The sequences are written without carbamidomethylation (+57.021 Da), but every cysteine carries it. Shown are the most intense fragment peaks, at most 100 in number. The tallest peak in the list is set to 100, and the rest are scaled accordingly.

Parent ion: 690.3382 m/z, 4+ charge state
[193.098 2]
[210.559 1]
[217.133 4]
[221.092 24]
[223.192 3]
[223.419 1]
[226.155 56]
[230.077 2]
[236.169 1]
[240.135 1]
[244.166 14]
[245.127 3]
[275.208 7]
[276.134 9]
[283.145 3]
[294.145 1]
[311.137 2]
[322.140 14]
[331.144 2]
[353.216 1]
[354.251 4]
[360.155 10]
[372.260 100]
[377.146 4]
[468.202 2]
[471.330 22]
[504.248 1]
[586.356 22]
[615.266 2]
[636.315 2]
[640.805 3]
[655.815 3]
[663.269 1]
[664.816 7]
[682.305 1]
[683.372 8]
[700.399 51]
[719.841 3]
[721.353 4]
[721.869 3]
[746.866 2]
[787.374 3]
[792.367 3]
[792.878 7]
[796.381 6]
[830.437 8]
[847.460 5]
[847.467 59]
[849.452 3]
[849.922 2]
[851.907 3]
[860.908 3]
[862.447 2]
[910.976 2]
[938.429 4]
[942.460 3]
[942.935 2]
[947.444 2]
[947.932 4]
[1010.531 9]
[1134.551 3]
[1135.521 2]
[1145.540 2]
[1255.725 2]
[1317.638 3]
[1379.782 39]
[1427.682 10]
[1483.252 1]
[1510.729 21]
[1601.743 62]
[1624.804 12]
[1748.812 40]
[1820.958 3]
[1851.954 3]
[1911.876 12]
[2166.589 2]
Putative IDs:
1) YGTPFDKEPVHGICFYFNDVPKK, 0.99
Mods: only the fixed ones
Chemical formula: C130H184N30O35S
Calculated mass: 2757.3261 Da
Precursor error: -0.9 ppm
Matched intensity: 77%
Cleavages seen: 14 of 22
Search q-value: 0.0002
Protein: Uncharacterized protein (NVIE_015510, A0A060HKN1)
Residues: 15-37
Observed mass: 2757.324 Da
Assignments: 193.098 -> a2 | 217.133 -> internal PF-CO | 221.092 -> b2 | 226.155 -> internal PK | 230.077 -> internal ND | 236.169 -> y4 2+ | 245.127 -> internal PF | 275.208 -> y2 | 283.145 -> internal FY-CO | 294.145 -> a3 | 311.137 -> internal FY | 322.140 -> b3 | 331.144 -> internal GIC | 354.251 -> y3-H2O | 360.155 -> internal PFD | 372.260 -> y3 | 377.146 -> internal FND | 468.202 -> internal HGIC | 471.330 -> y4 | 586.356 -> y5 | 655.815 -> b12-H2O 2+ | 664.816 -> b12 2+ | 683.372 -> y6-NH3 | 700.399 -> y6 | 721.353 -> b13 2+ | 830.437 -> y7-NH3 | 847.467 -> y7 | 938.429 -> b8 | 947.444 -> b16-H2O 2+ | 947.932 -> b16-NH3 2+ | 1010.531 -> y8 | 1134.551 -> b10 | 1317.638 -> y10 | 1601.743 -> b14 | 1624.804 -> y13 | 1748.812 -> b15 | 1911.876 -> b16

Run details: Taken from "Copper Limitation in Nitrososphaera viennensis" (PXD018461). The biological source of the sample is Nitrososphaera viennensis EN76. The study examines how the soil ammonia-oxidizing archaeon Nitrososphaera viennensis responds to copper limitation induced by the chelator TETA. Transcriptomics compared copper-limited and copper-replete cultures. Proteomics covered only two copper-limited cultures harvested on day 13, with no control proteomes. Conditions of this sample: strain: EN76; material: cells; treatment: copper limitation (TETA chelator); time: 13 days; extract: TRIzol protein extract. The peptides come from proteins digested with trypsin. The instrument used was Q Exactive Plus. Processing: isotope clusters collapsed and converted to charge 1; other peaks left as measured.